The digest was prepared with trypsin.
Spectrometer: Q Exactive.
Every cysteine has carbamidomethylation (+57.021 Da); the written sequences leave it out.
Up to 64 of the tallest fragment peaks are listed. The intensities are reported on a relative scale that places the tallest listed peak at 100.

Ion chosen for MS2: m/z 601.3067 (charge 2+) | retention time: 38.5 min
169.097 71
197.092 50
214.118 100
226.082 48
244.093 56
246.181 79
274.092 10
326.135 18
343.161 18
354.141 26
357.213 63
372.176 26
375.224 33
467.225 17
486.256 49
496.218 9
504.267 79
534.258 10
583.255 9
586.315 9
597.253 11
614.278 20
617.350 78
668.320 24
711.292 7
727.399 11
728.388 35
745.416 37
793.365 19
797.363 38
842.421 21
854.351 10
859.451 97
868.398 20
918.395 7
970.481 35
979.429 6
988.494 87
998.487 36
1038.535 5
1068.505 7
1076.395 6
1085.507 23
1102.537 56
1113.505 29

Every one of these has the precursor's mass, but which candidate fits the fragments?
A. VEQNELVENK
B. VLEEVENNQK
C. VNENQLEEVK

(C)
Match counts for b and y ions: 1 for A, 1 for B and 10 for C.

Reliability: 99%
Marked peaks:
m/z 197.09: b2-NH3
m/z 214.12: b2
m/z 226.08: internal NE-H2O
m/z 244.09: internal NE
m/z 246.18: y2
m/z 326.14: b3-NH3
m/z 343.16: b3
m/z 357.21: y3-H2O
m/z 372.18: internal LEE
m/z 375.22: y3
m/z 486.26: y4-H2O
m/z 504.27: y4
m/z 617.35: y5
m/z 727.40: y6-H2O
m/z 728.39: y6-NH3
m/z 745.42: y6
m/z 842.42: y7-NH3
m/z 859.45: y7
m/z 970.48: y8-H2O
m/z 988.49: y8
m/z 1085.51: y9-NH3
m/z 1102.54: y9